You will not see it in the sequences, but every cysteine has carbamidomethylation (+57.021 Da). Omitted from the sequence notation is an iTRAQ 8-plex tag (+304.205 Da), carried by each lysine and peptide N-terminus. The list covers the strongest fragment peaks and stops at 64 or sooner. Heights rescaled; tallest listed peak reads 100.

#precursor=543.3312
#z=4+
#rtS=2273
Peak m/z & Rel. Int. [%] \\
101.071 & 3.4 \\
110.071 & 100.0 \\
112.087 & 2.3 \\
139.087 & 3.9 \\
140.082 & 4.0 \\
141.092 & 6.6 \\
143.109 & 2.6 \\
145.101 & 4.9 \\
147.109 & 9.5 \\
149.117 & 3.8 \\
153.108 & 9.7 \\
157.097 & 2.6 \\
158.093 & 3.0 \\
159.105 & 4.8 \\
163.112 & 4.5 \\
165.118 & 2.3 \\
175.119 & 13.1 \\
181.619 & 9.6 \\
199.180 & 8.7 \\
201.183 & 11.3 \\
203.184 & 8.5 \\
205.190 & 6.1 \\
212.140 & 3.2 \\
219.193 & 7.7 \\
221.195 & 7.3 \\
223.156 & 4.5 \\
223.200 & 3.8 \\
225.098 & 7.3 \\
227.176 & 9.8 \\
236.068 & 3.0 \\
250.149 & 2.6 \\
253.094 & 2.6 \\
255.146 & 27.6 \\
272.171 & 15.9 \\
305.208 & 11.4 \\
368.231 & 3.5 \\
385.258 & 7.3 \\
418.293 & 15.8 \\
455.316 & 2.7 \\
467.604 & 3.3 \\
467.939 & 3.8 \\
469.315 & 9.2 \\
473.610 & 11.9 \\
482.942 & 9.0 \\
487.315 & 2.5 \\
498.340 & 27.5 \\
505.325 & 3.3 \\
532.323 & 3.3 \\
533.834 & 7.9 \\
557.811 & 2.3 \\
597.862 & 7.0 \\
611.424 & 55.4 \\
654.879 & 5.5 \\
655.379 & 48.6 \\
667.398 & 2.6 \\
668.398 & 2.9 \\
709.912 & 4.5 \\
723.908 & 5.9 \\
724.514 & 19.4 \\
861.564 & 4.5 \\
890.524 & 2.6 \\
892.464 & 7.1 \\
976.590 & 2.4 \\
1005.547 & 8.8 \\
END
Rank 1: ISKEQDHIIIIPR, secure, 99%
Elemental formula: C84[13C]14H168N26[15N]2O26; Theoretical neutral mass: 2169.3095 Da; Precursor error: -6.4 ppm; Share of listed intensity explained: 68%; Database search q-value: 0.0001; Observed mass: 2169.296 Da; Stretches of unproven order: none
Fragment assignments: 101.071 is Imm-Q; 110.071 is Imm-H; 112.087 is Imm-R-NH3; 158.093 is y1-NH3; 175.119 is y1; 199.180 is int(II-CO); 225.098 is int(DH-CO); 227.176 is int(II); 253.094 is int(DH); 255.146 is y2-NH3; 272.171 is y2; 368.231 is y3-NH3; 385.258 is y3; 418.293 is b1; 469.315 is b3^2; 482.942 is b7^3; 487.315 is b2-H2O; 498.340 is y4; 505.325 is b2; 533.834 is b4^2; 597.862 is b5^2; 611.424 is y5; 655.379 is b6^2; 723.908 is b7^2; 724.514 is y6; 861.564 is y7; 976.590 is y8

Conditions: Taxon: Capra hircus. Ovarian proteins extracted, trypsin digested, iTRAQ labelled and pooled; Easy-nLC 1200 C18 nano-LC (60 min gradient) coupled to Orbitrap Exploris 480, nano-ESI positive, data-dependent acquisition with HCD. Sample conditions: strain: Anhui white goat; material: ovary; itraq mix: prepubertal and pubertal ovaries. Proteolysis was carried out with trypsin.